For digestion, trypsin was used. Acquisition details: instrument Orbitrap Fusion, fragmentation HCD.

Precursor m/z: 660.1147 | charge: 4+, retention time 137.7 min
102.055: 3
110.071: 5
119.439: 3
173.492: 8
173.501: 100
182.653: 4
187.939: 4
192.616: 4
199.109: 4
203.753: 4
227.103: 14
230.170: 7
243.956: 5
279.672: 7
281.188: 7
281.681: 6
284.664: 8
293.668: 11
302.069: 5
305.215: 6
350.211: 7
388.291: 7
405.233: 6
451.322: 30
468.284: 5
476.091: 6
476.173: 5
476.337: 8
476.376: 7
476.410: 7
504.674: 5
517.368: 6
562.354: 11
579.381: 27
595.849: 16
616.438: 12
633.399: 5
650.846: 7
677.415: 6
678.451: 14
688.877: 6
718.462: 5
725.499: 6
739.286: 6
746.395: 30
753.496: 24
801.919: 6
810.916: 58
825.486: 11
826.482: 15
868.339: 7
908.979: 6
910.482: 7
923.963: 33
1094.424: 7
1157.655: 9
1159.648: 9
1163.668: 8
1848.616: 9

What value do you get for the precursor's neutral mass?
2636.430 Da, from (m/z − 1.00728) × 4.

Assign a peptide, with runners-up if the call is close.
[+304.2071]-VLVHPPQDGEDEPELVQK[+304.2071]
Posterior probability: 99%

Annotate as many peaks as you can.
451.322 [y1], 579.381 [y2], 678.451 [y3], 517.368 [b2], 616.438 [b3], 753.496 [b4], 595.849 [b8^2], 688.877 [b10^2], 746.395 [b11^2], 810.916 [b12^2], 923.963 [b14^2], 562.354 [y2-NH3], 281.681 [y2-NH3^2], 725.499 [a4], 199.109 [internal-EP-CO], 227.103 [internal-EP], 102.055 [immonium E], 110.071 [immonium H], 305.215 [whole tag]

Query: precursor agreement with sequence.
The mass error is -0.4 ppm, as the calculated m/z is 660.1149.

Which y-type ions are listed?
y1, y2 and y3.